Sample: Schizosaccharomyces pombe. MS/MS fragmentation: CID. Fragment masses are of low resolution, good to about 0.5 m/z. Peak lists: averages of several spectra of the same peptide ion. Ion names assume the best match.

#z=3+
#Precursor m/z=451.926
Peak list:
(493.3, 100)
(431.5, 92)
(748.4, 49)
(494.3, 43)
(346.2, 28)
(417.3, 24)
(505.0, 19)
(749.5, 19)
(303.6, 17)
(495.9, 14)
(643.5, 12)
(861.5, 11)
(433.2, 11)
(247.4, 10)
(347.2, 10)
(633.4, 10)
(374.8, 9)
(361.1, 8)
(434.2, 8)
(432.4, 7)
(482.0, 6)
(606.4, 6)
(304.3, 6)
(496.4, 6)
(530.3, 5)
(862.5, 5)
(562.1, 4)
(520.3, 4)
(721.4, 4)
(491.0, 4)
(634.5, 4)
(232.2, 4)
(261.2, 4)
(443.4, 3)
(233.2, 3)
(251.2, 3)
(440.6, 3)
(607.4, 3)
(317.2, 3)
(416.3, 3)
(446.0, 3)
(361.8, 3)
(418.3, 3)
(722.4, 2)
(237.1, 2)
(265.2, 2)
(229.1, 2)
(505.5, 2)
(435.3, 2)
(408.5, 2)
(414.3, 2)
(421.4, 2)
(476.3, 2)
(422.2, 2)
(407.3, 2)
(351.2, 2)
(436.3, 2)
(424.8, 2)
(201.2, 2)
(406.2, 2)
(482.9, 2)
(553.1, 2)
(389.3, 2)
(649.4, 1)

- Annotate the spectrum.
  - y2, 232.2
- y3, 346.2
- y4, 493.3
- y4 2+, 247.4
- y5, 606.4
- y5 2+, 303.6
- y6, 721.4
- y6 2+, 361.1
- b2, 237.1
- b5, 520.3
- b6, 633.4
- b6 2+, 317.2
- b7, 748.4
- b7 2+, 374.8
- b8, 861.5
- b8 2+, 431.5
- b9 2+, 505.0
- b9-H2O 2+, 495.9
- y4 isotope, 494.3
- y5 isotope, 607.4
- b6 isotope, 634.5
- y6 isotope, 722.4
- b7 isotope, 749.5
- b8 isotope, 862.5

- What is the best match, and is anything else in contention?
  VHIVALDIFNGR
Posterior probability: 0.99